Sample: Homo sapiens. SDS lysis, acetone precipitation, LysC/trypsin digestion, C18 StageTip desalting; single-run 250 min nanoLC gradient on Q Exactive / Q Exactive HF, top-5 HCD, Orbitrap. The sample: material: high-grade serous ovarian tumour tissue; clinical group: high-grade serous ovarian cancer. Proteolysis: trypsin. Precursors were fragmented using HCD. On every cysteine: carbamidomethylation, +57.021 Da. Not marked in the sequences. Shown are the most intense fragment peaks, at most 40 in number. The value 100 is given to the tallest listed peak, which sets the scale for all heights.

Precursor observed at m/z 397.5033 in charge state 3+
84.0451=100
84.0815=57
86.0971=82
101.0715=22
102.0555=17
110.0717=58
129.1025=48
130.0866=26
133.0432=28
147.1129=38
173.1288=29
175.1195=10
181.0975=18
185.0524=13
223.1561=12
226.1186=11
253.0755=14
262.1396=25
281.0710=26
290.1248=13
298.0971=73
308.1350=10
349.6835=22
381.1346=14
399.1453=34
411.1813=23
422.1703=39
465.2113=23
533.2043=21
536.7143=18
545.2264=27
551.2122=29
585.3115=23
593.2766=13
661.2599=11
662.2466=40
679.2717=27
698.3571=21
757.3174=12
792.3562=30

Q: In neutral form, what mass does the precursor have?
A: By the relation M = (m/z − 1.00728) × 3, M is 1189.488 Da.

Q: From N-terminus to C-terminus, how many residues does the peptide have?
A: 9 amino acid residues.

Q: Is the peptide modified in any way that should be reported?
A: None.

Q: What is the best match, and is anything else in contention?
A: TCHIQECDK
Conf.: 0.99
Also possible: n/a

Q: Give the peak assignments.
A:
mz,ion
84.0451,imm. E-H2O
84.0815,imm. K-NH3
86.0971,imm. L/I
101.0715,imm. Q
102.0555,imm. E
110.0717,imm. H
129.1025,y1-H2O
130.0866,y1-NH3
133.0432,imm. C(cam)
147.1129,y1
262.1396,y2
298.0971,internal-CH
381.1346,b3-H2O
399.1453,b3
411.1813,internal-CHI
422.1703,y3
465.2113,y7 2+
533.2043,y4-H2O
536.7143,y8-NH3 2+
545.2264,y8 2+
551.2122,y4
661.2599,y5-H2O
662.2466,y5-NH3
679.2717,y5
792.3562,y6

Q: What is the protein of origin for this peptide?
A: Thrombospondin-1 (THBS1, P07996), residues 422 to 430.